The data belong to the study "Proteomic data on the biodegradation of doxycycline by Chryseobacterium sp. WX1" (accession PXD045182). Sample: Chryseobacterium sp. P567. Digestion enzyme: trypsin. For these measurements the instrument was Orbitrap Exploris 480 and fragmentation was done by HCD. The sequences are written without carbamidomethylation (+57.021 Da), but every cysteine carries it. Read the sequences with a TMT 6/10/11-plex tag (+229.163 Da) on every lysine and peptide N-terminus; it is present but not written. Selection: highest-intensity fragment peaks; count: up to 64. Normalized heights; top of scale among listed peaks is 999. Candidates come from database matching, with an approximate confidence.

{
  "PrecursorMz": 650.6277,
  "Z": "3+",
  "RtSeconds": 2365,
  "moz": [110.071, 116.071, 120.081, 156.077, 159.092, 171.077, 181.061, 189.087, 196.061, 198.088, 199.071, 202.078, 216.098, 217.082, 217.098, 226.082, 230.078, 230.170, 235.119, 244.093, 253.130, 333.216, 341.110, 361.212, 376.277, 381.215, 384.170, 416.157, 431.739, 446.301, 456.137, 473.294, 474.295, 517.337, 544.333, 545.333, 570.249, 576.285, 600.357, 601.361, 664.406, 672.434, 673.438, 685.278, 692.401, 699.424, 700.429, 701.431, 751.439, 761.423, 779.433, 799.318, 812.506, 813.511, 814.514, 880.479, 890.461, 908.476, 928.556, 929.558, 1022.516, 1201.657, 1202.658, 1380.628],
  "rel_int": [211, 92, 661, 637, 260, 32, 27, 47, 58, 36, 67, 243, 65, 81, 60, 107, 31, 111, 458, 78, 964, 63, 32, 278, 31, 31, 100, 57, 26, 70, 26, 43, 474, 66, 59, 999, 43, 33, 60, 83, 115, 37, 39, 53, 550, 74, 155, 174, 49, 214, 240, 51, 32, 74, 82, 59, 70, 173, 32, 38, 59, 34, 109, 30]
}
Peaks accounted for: 156.08 -> y1 | 253.13 -> y2 | 384.17 -> y3 | 570.25 -> y4 | 685.28 -> y5 | 799.32 -> y6 | 361.21 -> b1 | 474.30 -> b2 | 545.33 -> b3 | 692.40 -> b4 | 779.43 -> b5 | 908.48 -> b6 | 1022.52 -> b7 | 1380.63 -> b10 | 235.12 -> y2-H2O | 761.42 -> b5-H2O | 890.46 -> b6-H2O | 333.22 -> a1 | 446.30 -> a2 | 517.34 -> a3 | 664.41 -> a4 | 751.44 -> a5 | 880.48 -> a6 | 189.09 -> int. SE-CO | 199.07 -> int. SE-H2O | 216.10 -> int. EN-CO | 217.08 -> int. SE | 226.08 -> int. EN-H2O | 230.08 -> int. ND | 244.09 -> int. EN | 416.16 -> int. NDW | 110.07 -> H immonium | 120.08 -> F immonium | 159.09 -> W immonium | 230.17 -> intact tag
Top hit: MIAFSENENDWMPH
Confidence: 0.99
Formula: C83[13C]4H125N20[15N]O26S2; Theoretical neutral mass: 1948.8651 Da; Error: -1.9 ppm; Bond coverage: 13 of 13; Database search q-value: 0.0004; Precursor neutral mass: 1948.861 Da; Termini: one end was not made by the enzyme; Stretches of unproven order: none